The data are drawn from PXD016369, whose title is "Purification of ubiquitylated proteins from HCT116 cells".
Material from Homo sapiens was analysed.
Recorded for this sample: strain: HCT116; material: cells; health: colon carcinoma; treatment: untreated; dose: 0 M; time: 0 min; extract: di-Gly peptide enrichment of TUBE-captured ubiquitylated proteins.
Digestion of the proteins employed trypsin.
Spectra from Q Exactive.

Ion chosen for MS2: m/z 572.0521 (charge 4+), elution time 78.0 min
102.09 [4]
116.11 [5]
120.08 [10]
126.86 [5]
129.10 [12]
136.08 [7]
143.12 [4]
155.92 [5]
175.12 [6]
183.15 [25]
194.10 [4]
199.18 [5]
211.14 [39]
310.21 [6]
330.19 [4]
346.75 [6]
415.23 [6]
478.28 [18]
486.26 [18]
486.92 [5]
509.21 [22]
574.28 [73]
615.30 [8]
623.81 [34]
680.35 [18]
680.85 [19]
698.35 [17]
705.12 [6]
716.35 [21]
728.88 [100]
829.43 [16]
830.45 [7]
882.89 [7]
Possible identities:
1. TK[GG]AEATIPLVPGRDEDFVGR | high, 90%
Modified residues: a diglycine remnant of ubiquitin on K2; Molecular formula: C99H161N29O33; Precursor error: -0.8 ppm; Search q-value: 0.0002; Protein's organism: Homo sapiens; Order not shown by the fragments: T1-A3, E4-A5, P11-D16, F17-G19
Matched peaks: 120.08 [Imm-F]; 175.12 [y1]; 183.15 [int. IP-CO]; 211.14 [int. IP]; 310.21 [int. PLV]; 415.23 [b3]; 478.28 [y4]; 486.26 [y13^3]; 574.28 [y10^2]; 615.30 [b5]; 623.81 [y11^2]; 680.35 [y12^2]; 680.85 [y12^2 iso1]; 698.35 [b6-H2O]; 716.35 [b6]; 728.88 [y13^2]; 829.43 [b7]